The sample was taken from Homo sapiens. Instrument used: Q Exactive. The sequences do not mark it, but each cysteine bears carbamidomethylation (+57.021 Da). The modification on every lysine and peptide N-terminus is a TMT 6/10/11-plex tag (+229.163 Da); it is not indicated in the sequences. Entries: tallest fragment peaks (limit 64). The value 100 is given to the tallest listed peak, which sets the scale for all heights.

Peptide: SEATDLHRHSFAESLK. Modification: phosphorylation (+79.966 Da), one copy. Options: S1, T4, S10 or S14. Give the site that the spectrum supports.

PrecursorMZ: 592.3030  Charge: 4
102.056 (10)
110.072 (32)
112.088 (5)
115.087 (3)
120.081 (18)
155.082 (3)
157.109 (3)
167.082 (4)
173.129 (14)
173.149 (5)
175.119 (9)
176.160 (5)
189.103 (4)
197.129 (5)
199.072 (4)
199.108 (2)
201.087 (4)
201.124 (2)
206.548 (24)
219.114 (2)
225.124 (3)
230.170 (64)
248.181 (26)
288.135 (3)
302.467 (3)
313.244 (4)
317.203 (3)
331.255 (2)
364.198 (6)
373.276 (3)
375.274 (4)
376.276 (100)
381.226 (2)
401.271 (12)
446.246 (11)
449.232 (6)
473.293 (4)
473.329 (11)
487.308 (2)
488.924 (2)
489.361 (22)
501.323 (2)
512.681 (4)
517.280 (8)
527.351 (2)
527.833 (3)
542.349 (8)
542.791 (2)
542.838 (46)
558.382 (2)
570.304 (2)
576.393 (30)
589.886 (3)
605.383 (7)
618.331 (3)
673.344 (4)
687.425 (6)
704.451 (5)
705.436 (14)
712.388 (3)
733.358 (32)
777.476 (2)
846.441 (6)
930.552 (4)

When tested against y3 at 576.393 and y4 at 705.436, the placement at S10 holds and the placement at S14 does not. The observation of b4 at 618.331, b5 at 733.358 and b6 at 846.441 is consistent with S10 and inconsistent with T4. b2 at 446.246, b3 at 517.280 and b5 at 733.358 can be explained by S10 but not by S1. site: S10 | peptide: SEATDLHRHS(+79.97)FAESLK.

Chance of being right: 99%
Matched peaks:
y1: 376.276
tag ion: 230.170
imm(H): 110.072
b5: 733.358
y3: 576.393
y2: 489.361
imm(F): 120.081
y4: 705.436
internal SL-CO: 173.129
b2: 446.246
imm(E): 102.056
b3: 517.280
y4-H2O: 687.425
b6: 846.441
imm(R-NH3): 112.088
internal EA: 201.087
b10-H3PO4²⁺: 673.344
b4: 618.331
b1: 317.203
internal SL: 201.124
b8²⁺: 570.304
internal FA: 219.114
y3-H2O: 558.382